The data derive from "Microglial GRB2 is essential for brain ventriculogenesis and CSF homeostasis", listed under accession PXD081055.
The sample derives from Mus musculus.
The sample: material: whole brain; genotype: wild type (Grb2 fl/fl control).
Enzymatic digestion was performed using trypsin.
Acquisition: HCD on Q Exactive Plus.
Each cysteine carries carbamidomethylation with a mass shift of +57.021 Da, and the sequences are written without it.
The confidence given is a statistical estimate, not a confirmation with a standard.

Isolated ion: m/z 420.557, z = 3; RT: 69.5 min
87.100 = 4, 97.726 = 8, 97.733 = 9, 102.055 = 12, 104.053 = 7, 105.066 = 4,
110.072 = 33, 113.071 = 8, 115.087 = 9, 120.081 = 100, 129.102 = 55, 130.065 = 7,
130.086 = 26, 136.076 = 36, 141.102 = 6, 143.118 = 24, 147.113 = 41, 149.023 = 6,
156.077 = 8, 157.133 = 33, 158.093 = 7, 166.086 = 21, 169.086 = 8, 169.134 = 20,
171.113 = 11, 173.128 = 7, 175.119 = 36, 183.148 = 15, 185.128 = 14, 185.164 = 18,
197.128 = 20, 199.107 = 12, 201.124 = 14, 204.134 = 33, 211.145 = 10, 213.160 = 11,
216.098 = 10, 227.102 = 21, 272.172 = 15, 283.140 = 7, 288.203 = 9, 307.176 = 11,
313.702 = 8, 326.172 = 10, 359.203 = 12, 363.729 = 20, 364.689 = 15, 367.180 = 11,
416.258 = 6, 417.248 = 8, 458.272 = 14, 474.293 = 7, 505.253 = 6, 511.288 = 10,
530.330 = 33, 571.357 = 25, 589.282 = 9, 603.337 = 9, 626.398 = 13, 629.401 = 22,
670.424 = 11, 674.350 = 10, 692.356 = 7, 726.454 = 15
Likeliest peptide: LAPEVM(+15.99)EDLVK 90%
Modified residues: oxidation on M6 | Molecular formula: C55H94N12O19S | Calculated mass: 1258.6479 Da | Share of listed intensity explained: 20% | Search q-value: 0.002 | Protein match: Visinin-like protein 1 (Vsnl1, P62761) | Residues the ladder does not order: L1-A2, P3-M6, D8-V10
Fragment matches: y1 (147.11), y4 (474.29), y5 (603.34), b2 (185.13), y1-H2O (129.10), y1-NH3 (130.09), y6-NH3++ (367.18), a2 (157.13), imm(E) (102.06), imm(M) (104.05)